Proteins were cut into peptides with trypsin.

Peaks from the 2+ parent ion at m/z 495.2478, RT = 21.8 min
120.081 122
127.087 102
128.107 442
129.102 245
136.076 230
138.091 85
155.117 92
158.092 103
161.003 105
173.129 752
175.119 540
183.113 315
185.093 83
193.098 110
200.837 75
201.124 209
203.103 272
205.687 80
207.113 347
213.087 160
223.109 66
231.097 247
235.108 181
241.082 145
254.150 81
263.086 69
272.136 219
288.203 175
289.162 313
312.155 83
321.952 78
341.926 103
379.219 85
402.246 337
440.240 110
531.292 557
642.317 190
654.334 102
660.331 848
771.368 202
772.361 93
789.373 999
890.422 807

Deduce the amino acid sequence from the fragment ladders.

The precursor at m/z 495.2478, charge 2+, has a neutral mass of 988.481 Da.

y series from the C-terminal end, starting value H2O + H+ (19.018):
y1 175.119: +156.101 = R
y2 289.162: +114.043 = N
y3 402.246: +113.084 = L/I
y4 531.292: +129.046 = E
y5 660.331: +129.039 = E
y6 789.373: +129.042 = E
y7 890.422: +101.049 = T
Beyond the last y ion, up to the whole peptide (MH+): 99.07 = V

We match the spectrum to VTEEEINR, calculated mass 988.483 Da. These steps cannot tell L from I.

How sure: 0.99
Annotated peaks:
y1-NH3	158.092
a2	173.129
y1	175.119
b2-H2O	183.113
b2	201.124
internal-TE-CO	203.103
internal-TE-H2O	213.087
internal-TE	231.097
y2-NH3	272.136
y2	289.162
b3-H2O	312.155
y3	402.246
y4	531.292
y5-H2O	642.317
y5	660.331
y6-H2O	771.368
y6	789.373
y7	890.422